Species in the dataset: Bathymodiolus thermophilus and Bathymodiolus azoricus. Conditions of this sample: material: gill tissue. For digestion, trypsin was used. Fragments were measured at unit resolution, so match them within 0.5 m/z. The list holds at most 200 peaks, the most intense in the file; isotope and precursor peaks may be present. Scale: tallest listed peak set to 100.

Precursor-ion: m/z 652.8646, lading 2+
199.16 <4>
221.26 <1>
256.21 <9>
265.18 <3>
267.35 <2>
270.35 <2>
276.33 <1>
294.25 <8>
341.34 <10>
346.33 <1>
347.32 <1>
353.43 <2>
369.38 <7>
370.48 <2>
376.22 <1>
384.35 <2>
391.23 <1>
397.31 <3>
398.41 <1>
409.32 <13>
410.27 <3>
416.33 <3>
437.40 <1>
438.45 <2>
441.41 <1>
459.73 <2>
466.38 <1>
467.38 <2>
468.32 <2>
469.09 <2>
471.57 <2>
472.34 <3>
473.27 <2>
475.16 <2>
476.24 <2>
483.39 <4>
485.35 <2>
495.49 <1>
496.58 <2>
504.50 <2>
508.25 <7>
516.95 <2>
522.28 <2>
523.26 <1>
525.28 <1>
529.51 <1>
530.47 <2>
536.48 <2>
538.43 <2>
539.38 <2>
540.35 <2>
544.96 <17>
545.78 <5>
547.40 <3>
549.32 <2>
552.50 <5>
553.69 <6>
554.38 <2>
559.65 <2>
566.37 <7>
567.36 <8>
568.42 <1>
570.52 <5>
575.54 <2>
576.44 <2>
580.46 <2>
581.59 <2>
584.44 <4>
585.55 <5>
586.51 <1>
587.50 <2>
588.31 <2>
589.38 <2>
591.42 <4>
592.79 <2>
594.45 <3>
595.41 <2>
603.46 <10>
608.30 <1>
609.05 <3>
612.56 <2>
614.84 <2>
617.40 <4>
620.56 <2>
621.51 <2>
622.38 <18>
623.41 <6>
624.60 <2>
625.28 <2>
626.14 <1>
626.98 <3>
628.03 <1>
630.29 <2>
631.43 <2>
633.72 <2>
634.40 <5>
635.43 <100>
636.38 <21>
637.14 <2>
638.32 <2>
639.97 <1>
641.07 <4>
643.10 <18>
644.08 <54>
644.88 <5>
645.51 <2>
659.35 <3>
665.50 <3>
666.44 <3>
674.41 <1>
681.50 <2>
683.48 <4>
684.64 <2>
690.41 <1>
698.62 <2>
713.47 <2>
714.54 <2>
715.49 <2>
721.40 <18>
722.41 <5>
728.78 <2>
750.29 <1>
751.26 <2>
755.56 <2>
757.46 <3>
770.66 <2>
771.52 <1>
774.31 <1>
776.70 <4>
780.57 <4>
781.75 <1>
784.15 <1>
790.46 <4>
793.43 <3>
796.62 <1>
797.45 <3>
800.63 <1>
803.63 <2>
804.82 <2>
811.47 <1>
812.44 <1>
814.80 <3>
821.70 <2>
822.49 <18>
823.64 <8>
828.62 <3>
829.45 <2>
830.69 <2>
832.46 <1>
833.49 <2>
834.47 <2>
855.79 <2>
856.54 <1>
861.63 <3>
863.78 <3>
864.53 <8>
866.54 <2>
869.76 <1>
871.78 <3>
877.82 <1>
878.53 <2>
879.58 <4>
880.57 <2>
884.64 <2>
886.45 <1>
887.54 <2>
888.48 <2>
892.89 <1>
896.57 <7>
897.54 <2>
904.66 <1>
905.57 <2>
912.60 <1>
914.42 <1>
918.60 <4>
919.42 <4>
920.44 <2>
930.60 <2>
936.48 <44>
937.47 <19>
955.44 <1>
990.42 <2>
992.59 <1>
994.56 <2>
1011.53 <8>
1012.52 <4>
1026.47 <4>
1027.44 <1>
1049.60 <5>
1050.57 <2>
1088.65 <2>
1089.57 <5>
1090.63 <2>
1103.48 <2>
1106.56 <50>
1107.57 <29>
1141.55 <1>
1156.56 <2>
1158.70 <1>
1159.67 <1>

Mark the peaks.
199.16 b2 | 256.21 b3 | 294.25 y2 | 341.34 a4 | 369.38 b4 | 370.48 b4 M+1 | 409.32 y3 | 410.27 y3 M+1 | 483.39 b5 | 508.25 y4 | 544.96 y10-H2O^2+ | 566.37 b6-H2O | 567.36 b6-NH3 | 568.42 b6-NH3 M+1 | 584.44 b6 | 603.46 y11^2+ | 622.38 y5 | 623.41 y5 M+1 | 644.08 precursor-H2O^2+ | 665.50 b7-H2O | 666.44 b7-NH3 | 683.48 b7 | 684.64 b7 M+1 | 721.40 y6 | 722.41 y6 M+1 | 797.45 b8 | 822.49 y7 | 823.64 y7 M+1 | 878.53 b9-H2O | 879.58 b9-NH3 | 880.57 b9-NH3 M+1 | 896.57 b9 | 897.54 b9 M+1 | 918.60 y8-H2O | 936.48 y8 | 937.47 y8 M+1 | 1011.53 b10 | 1012.52 b10 M+1 | 1049.60 y9 | 1050.57 y9 M+1 | 1089.57 y10-NH3 | 1090.63 y10-NH3 M+1 | 1106.56 y10 | 1107.57 y10 M+1

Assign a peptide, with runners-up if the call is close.
1) VVGLNTVNVDFK [secure]

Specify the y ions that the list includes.
y2, y3, y4, y5, y6, y7, y8, y9, y10 and y11.